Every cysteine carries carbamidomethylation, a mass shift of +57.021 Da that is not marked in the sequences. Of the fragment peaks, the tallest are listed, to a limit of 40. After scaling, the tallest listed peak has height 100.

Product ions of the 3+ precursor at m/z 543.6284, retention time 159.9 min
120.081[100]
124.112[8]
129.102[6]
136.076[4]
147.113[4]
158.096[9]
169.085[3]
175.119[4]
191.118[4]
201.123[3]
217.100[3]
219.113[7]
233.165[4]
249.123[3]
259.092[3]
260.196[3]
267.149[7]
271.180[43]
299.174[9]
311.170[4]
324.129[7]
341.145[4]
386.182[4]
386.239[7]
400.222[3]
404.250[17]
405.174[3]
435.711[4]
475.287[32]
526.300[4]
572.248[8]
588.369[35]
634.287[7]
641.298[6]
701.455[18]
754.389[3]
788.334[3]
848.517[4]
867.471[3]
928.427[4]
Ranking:
#1 FEQSAAFFLLAGSLK - firm
Mods: none | Monoisotopic mass: 1627.8610 Da | Error: +1.5 ppm | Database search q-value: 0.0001 | Measured neutral mass: 1627.863 Da
Assignments: imm. F = 120.081; y_1-H2O = 129.102; y_1 = 147.113; int. AF-CO = 191.118; int. SL = 201.123; int. AF = 219.113; a_2 = 249.123; y_2 = 260.196; y_4-H2O = 386.239; y_4 = 404.250; b_3 = 405.174; y_5 = 475.287; y_6 = 588.369; b_6 = 634.287; y_7 = 701.455; y_8 = 848.517; b_8 = 928.427

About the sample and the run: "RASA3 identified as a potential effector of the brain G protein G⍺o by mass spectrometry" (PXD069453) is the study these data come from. The sample originates from Mus musculus. Experimental condition: material: whole brain lysate immunoprecipitate; treatment: control IgG IP; extract: gel plug in-gel tryptic digest. The proteins underwent trypsin digestion. Note that the instrument was Q Exactive Plus.